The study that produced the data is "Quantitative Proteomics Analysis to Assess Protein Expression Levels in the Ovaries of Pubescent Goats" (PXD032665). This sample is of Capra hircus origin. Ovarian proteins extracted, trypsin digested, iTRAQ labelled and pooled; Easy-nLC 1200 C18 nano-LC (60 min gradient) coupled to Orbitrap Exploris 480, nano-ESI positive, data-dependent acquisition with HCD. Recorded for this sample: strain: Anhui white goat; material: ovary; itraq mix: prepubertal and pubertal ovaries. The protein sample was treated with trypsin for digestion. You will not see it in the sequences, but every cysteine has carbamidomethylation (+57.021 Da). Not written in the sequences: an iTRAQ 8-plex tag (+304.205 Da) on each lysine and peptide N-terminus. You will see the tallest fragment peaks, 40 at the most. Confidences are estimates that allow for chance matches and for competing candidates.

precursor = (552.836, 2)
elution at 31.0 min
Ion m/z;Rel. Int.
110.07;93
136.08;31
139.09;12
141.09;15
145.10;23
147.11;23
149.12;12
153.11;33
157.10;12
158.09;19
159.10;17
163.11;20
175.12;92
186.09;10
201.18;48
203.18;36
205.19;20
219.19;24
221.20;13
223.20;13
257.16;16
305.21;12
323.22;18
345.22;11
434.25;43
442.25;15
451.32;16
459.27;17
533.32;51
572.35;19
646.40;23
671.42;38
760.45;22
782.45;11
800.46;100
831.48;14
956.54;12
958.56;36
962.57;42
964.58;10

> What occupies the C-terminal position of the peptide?
Arginine, R.

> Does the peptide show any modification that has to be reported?
None to report.

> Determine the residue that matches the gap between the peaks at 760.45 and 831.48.
The observed gap, 71.03, agrees with the residue mass of alanine (A), 71.04.

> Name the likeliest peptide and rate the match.
EVINAVR, very strong, 99%

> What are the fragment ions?
158.09 is y1-NH3; 175.12 is y1; 257.16 is y2-NH3; 305.21 is tag ion; 345.22 is y3; 434.25 is b1; 442.25 is y4-NH3; 459.27 is y4; 533.32 is b2; 572.35 is y5; 646.40 is b3; 671.42 is y6; 760.45 is b4; 831.48 is b5